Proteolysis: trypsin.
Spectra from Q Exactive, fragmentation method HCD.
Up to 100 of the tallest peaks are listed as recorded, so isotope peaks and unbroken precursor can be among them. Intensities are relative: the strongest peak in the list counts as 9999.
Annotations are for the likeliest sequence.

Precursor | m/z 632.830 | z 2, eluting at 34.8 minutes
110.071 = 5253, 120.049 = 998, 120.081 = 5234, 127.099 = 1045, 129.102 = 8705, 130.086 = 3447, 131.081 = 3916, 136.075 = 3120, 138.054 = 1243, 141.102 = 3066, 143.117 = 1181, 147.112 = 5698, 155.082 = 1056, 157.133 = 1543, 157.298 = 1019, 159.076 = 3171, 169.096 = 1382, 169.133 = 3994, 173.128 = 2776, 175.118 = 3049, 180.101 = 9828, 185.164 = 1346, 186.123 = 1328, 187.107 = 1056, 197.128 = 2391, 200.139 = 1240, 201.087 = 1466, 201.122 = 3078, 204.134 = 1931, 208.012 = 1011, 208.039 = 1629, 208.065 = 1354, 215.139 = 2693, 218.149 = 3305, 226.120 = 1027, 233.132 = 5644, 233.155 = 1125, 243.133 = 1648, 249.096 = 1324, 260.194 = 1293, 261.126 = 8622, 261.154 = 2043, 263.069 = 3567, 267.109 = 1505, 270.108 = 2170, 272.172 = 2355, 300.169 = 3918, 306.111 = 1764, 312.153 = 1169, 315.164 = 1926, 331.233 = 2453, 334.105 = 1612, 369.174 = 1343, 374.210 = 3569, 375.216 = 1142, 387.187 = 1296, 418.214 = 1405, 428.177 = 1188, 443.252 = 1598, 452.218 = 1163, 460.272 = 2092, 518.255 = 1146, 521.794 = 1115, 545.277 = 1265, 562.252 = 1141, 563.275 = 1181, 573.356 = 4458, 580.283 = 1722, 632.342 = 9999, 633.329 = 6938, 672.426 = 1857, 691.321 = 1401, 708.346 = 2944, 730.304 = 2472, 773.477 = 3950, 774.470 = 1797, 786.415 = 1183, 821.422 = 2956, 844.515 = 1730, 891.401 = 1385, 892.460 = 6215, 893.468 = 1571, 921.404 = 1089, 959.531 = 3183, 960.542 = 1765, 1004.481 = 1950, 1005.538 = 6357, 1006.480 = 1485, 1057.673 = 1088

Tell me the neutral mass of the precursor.
The calculation (m/z − 1.00728) × 2 returns 1263.645 Da.

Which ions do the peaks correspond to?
{"147.112": "y1 +K", "218.149": "y2 +A", "331.233": "y3 +I", "460.272": "y4 +E", "573.356": "y5 +L", "672.426": "y6 +V", "773.477": "y7 +T", "844.515": "y8 +A", "959.531": "y9 +D", "159.076": "b2 +SA", "306.111": "b3 +M[Oxidation]", "129.102": "y1-H2O", "130.086": "y1-NH3", "200.139": "y2-H2O", "201.122": "y2-NH3", "443.252": "y4-NH3", "545.277": "y10-NH3²⁺", "428.177": "b5-CH4SO", "131.081": "a2", "334.105": "int AM[Oxidation]D", "387.187": "int DATV", "960.542": "y9 13C"}

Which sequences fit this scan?
SAM[Oxidation]DATVLEIAK 99%

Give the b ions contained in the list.
b2 and b3.